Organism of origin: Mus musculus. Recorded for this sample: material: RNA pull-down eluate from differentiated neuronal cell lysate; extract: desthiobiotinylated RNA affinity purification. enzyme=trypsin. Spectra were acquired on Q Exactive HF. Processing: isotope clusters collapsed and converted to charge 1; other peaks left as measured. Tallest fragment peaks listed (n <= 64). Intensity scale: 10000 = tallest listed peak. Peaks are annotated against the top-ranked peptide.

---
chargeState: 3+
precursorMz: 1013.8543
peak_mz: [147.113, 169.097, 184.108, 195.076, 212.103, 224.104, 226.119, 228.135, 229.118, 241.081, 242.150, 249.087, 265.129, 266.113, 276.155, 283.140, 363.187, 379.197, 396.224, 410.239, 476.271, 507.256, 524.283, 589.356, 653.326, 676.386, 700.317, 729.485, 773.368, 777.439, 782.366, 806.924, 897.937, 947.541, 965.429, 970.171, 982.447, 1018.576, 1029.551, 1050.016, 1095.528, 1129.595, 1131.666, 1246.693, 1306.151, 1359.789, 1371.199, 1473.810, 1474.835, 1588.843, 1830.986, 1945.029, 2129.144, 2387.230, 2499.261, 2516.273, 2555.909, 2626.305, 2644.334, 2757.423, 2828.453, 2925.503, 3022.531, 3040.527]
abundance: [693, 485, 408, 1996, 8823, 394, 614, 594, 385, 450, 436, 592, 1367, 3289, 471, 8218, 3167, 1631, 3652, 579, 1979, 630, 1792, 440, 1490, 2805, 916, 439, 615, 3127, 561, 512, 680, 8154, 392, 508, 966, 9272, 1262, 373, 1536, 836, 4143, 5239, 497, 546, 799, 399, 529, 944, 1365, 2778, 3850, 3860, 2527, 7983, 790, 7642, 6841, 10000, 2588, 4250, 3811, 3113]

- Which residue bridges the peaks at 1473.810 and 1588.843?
  A gap of 115.033 fits aspartate (D), residue mass 115.027.

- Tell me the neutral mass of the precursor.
  Mass (neutral) 3038.541 Da, computed as (m/z − 1.00728) × 3.

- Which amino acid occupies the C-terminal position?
  Lysine (K)

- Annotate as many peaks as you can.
  147.113  y1
169.097  int. PA
184.108  a2
195.076  b2-NH3
212.103  b2
228.135  int. LN
229.118  int. LD
242.150  int. LQ
265.129  b3-H2O
266.113  b3-NH3
276.155  y2
283.140  b3
363.187  y3
379.197  b4-NH3
396.224  b4
410.239  int. PALQ
476.271  y4
507.256  b5-NH3
524.283  b5
589.356  y5
653.326  b6
676.386  y6
777.439  y7
782.366  b7
947.541  y9
965.429  b9-NH3
982.447  b9
1018.576  y10
1029.551  y19++
1095.528  b10
1129.595  y21++
1131.666  y11
1246.693  y12
1473.810  y14
1588.843  y15
1830.986  y17
1945.029  y18
2129.144  y20
2387.230  y22
2499.261  y23-NH3
2516.273  y23
2626.305  y24-H2O
2644.334  y24
2757.423  y25
2828.453  y26
2925.503  y27

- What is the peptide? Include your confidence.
  - NPALQEEEALNNKDNLDLAGLTSLLSEK (99%)